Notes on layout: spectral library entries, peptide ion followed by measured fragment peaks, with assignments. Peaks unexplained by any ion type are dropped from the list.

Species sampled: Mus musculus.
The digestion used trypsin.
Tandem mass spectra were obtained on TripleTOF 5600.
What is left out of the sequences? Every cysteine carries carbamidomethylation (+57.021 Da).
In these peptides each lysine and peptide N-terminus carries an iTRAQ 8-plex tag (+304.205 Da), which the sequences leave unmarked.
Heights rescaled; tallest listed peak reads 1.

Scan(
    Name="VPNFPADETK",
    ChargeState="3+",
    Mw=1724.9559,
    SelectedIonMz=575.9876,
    msms=[(404.277,1.00,"b1"),(615.371,0.33,"b3"),(305.209,0.25,"whole tag"),(451.313,0.23,"y1"),(376.283,0.14,"a1"),(964.515,0.14,"y6"),(552.359,0.13,"y2"),(867.469,0.12,"y5"),(762.436,0.11,"b4"),(796.425,0.10,"y4"),(681.400,0.10,"y3"),(734.440,0.06,"a4"),(663.386,0.05,"y3-H2O"),(482.765,0.04,"y6²⁺"),(587.376,0.03,"a3"),(778.417,0.03,"y4-H2O")]
)
Reliability: almost certain, 99%

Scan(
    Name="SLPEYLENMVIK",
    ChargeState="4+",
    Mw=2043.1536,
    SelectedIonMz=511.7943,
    msms=[(451.315,1.00,"y1"),(136.075,0.71,"imm(Y)"),(564.400,0.64,"y2"),(505.324,0.64,"b2"),(731.424,0.60,"b4"),(392.244,0.59,"b1"),(894.479,0.42,"b5"),(227.103,0.28,"PE internal"),(305.211,0.28,"whole tag"),(487.318,0.24,"b2-H2O"),(1007.570,0.22,"b6"),(390.163,0.20,"PEY internal"),(477.340,0.19,"a2"),(199.107,0.15,"PE-CO internal"),(364.247,0.15,"a1"),(703.427,0.13,"a4"),(1136.609,0.13,"b7"),(104.052,0.10,"imm(M)"),(663.466,0.09,"y3")]
)
Reliability: almost certain, 99%

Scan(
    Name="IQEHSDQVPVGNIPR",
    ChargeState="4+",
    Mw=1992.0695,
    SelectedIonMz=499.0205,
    msms=[(556.316,1.00,"y5"),(675.391,0.54,"b3"),(655.388,0.52,"y6"),(1014.508,0.52,"b6"),(1142.565,0.50,"b7"),(418.293,0.43,"b1"),(110.072,0.42,"imm(H)"),(255.145,0.36,"y2-NH3"),(546.350,0.28,"b2"),(272.171,0.24,"y2"),(812.451,0.19,"b4"),(784.455,0.17,"a4"),(175.120,0.17,"y1"),(1114.574,0.15,"a7"),(899.482,0.15,"b5"),(368.192,0.15,"PVGN internal"),(996.491,0.12,"b6-H2O"),(1241.640,0.11,"b8"),(305.211,0.10,"whole tag"),(172.072,0.09,"GN internal"),(647.395,0.09,"a3"),(390.296,0.09,"a1"),(752.438,0.08,"y7"),(271.137,0.08,"VGN internal"),(385.258,0.07,"y3"),(340.124,0.07,"HSD internal"),(158.092,0.06,"y1-NH3"),(562.782,0.06,"b7-H2O²⁺"),(482.274,0.05,"y4-NH3"),(157.097,0.05,"VG internal")]
)
Reliability: almost certain, 99%